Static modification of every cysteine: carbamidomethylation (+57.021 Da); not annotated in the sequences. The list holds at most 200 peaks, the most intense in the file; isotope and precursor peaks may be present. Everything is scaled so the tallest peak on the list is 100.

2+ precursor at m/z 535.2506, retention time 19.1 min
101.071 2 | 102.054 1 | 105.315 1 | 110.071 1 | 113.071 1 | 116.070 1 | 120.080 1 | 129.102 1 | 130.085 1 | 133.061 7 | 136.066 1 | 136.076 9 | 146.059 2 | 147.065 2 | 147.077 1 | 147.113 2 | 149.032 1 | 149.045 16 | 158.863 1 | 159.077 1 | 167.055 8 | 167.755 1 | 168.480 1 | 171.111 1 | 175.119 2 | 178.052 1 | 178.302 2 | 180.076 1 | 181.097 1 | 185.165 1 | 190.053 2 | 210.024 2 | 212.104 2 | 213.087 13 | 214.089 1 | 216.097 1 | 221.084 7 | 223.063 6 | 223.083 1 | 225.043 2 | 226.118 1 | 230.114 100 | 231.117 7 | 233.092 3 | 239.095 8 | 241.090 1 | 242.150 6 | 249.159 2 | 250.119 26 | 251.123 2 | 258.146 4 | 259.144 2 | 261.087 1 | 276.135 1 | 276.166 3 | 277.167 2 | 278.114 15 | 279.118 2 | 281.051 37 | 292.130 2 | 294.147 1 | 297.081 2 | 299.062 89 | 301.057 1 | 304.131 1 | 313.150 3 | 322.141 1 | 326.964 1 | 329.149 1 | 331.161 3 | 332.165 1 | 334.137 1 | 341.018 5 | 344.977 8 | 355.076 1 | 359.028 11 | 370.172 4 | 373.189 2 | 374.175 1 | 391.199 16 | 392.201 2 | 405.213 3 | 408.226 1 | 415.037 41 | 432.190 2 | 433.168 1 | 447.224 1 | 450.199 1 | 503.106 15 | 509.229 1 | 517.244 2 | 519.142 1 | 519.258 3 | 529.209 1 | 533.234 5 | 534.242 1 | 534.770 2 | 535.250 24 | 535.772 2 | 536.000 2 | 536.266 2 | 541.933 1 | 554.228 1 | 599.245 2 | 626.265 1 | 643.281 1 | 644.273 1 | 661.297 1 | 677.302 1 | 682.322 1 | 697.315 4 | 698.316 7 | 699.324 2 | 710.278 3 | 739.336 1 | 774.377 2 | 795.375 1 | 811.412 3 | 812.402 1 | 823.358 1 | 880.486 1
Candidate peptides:
* NYLQYGTPN	confident, 99%
Molecular formula: C48H68N12O16; Cleavages seen: 7 of 8; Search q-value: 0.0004; Source protein: Beta-defensin 129 (DEFB129, Q9H1M3); Protein positions: 65-73; Species: Homo sapiens; Precursor neutral mass: 1068.487 Da; Order not shown by the fragments: N1-Y2
Matched peaks: 101.071 [imm. Q], 133.061 [y1], 136.076 [imm. Y], 212.104 [y2-H2O], 213.087 [y2-NH3], 214.089 [y2-NH3 isotope], 230.114 [y2], 231.117 [y2 isotope], 250.119 [a2], 251.123 [a2 isotope], 261.087 [b2-NH3], 278.114 [b2], 279.118 [b2 isotope], 304.131 [int(YGT-H2O)], 313.150 [y3-H2O], 322.141 [int(YGT)], 331.161 [y3], 332.165 [y3 isotope], 370.172 [y4-H2O], 373.189 [b3-H2O], 374.175 [b3-NH3], 391.199 [b3], 392.201 [b3 isotope], 405.213 [int(YLQ)], 450.199 [int(QYGT)], 519.258 [b4], 533.234 [y5-H2O], 534.242 [y5-H2O isotope], 535.250 [parent++], 661.297 [y6-H2O], 682.322 [b5], 739.336 [b6], 774.377 [y7-H2O], 823.358 [b7-NH3]

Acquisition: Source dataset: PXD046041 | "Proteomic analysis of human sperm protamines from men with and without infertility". Taxonomy: Homo sapiens. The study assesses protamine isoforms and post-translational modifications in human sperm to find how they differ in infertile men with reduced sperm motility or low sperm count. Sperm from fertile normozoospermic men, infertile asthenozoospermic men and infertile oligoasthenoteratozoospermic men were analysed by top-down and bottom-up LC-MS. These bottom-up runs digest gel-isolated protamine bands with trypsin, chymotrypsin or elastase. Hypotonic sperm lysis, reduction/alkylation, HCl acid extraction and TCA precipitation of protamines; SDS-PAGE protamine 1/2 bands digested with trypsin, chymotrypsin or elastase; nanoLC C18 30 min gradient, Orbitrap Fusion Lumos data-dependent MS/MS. The sample: material: sperm; extract: acid-extracted protamines, gel bands of protamine 1 and 2. Protease for the digest: trypsin. Spectra from Orbitrap Fusion Lumos.